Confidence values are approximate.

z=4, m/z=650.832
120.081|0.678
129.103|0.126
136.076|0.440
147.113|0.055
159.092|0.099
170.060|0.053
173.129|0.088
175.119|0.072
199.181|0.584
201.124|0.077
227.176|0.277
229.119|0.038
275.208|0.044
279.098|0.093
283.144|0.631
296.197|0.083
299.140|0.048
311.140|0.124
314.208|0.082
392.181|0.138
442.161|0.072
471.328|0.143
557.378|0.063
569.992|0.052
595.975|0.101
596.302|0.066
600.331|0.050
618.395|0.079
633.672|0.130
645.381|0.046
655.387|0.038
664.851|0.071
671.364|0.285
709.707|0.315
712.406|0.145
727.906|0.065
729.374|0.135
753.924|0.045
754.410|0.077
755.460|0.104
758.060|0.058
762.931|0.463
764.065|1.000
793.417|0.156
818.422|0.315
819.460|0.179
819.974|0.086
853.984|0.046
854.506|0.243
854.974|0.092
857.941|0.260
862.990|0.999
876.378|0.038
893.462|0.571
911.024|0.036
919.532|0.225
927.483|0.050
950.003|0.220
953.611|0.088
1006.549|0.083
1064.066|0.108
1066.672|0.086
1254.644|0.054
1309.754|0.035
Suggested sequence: FYYDLLAEKEEQNREDVALVR (prob. 0.99)
Modified residues: none
Bond coverage: 13 of 20
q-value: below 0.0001
Protein match: oxoglutarate dehydrogenase (succinyl-transferring) (Celly_1820, F0RC09)
Protein's organism: Cellulophaga lytica
Ions assigned: y1 +R (175.119), y5 (557.378), y10 2+ (600.331), y11 2+ +E (664.851), y12 2+ +E (729.374), y13 2+ +K (793.417), y14 2+ +E (857.941), y15 2+ +A (893.462), y15 3+ (595.975), y16 2+ +L (950.003), y16 3+ (633.672), y17 2+ +L (1006.549), y17 3+ (671.364), y18 2+ +D (1064.066), y18 3+ (709.707), y19 3+ +Y (764.065), y20 3+ +Y (818.422), b2 +FY (311.140), y6-NH3 (655.387), a2 (283.144), internal LL-CO (199.181), internal DL-CO (201.124), internal LL (227.176), internal DL (229.119), internal YD (279.098), internal YDL (392.181), internal YYD (442.161), imm. F (120.081), imm. Y (136.076)

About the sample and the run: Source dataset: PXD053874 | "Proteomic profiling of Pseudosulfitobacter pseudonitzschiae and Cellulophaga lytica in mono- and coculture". The study covers Cellulophaga lytica and Pseudosulfitobacter pseudonitzschiae. Experimental condition: material: cells from agar colonies; medium: RMAR agar (1.2% agar). Proteolysis was carried out with trypsin. Run on Orbitrap Exploris 480, fragmented with HCD.